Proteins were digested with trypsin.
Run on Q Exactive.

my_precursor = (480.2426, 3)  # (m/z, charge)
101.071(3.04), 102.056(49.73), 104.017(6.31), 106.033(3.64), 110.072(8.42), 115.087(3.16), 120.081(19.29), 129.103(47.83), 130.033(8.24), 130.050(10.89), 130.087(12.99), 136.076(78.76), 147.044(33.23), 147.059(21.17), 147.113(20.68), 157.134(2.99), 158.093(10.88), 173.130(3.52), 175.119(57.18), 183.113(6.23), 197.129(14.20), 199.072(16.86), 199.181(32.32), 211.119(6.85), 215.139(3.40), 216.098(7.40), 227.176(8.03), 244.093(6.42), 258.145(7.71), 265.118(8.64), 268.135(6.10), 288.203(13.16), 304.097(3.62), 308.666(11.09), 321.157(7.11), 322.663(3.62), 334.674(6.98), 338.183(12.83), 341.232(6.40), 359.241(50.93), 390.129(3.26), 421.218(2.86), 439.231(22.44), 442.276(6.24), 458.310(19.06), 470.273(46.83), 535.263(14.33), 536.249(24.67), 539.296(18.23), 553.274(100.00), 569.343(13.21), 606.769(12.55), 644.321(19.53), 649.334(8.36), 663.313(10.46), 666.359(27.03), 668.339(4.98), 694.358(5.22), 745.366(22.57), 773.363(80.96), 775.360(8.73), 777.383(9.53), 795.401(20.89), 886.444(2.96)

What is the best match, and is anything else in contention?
{"ARLEC(pam)EINTYR": 0.90}

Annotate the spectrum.
175.119 (y1); 338.183 (y2); 439.231 (y3); 553.274 (y4); 666.359 (y5); 795.401 (y6); 341.232 (b3); 470.273 (b4); 644.321 (b5); 322.663 (b5(2+)); 773.363 (b6); 886.444 (b7); 158.093 (y1-NH3); 321.157 (y2-NH3); 421.218 (y3-H2O); 535.263 (y4-H2O); 536.249 (y4-NH3); 268.135 (y4-H2O(2+)); 649.334 (y5-NH3); 777.383 (y6-H2O); 211.119 (b2-NH3); 442.276 (a4); 745.366 (a6); 216.098 (int NT); 265.118 (int TY); 304.097 (int EC(pam)); 102.056 (E immonium); 136.076 (Y immonium)

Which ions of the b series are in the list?
b3, b4, b5, b6 and b7.

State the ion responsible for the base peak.
m/z 553.274 is identified as y4, representing the last 4 residues (NTYR), charge 1+.

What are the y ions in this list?
y1, y2, y3, y4, y5 and y6.